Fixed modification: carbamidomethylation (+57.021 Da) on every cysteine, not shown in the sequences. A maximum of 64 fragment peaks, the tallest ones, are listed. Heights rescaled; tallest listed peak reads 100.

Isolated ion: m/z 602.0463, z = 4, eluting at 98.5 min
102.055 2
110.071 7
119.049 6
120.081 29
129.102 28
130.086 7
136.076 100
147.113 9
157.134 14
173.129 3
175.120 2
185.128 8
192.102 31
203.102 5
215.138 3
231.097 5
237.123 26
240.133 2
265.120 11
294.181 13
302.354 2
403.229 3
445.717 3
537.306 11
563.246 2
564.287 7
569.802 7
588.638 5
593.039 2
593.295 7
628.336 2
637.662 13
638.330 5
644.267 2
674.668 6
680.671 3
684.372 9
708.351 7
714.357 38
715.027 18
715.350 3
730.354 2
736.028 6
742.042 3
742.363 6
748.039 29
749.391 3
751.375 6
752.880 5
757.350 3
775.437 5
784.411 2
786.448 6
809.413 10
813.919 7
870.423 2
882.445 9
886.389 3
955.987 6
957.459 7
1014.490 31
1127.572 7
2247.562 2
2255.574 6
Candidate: YTTEFHELEKIGSGEFGSVFK
Match confidence: confident, 99%
Formula: C111H161N25O35
Theoretical neutral mass: 2404.1587 Da
Precursor error: -1.1 ppm
Share of listed intensity explained: 68%
Cleavages seen: 16 of 20
Protein match: Wee1-like protein kinase (WEE1, P30291)
Position in protein: 295-315
Measured neutral mass: 2404.156 Da
Order not shown by the fragments: L8-E9, G14-E15, G17-V19
Interpreted peaks:
imm E	102.06
imm H	110.07
imm F	120.08
y1-H2O	129.10
y1-NH3	130.09
imm Y	136.08
y1	147.11
internal-TT	203.10
internal-TE	231.10
a2	237.12
b2	265.12
y2	294.18
y5	537.31
y11^2	564.29
y16^3	588.64
y12^2	628.34
y17^3	637.66
y18^3	680.67
y6	684.37
y19^3	714.36
y20^3	748.04
y14^2	749.39
y15^2	813.92
y8	870.42
y16^2	882.45
y17^2	955.99
y9	957.46
y10	1014.49
y11	1127.57

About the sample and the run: The sample originates from Homo sapiens. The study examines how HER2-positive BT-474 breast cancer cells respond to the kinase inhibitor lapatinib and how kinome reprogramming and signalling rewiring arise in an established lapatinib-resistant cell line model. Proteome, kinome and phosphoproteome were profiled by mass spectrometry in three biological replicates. Digestion: trypsin. Fragmentation | HCD.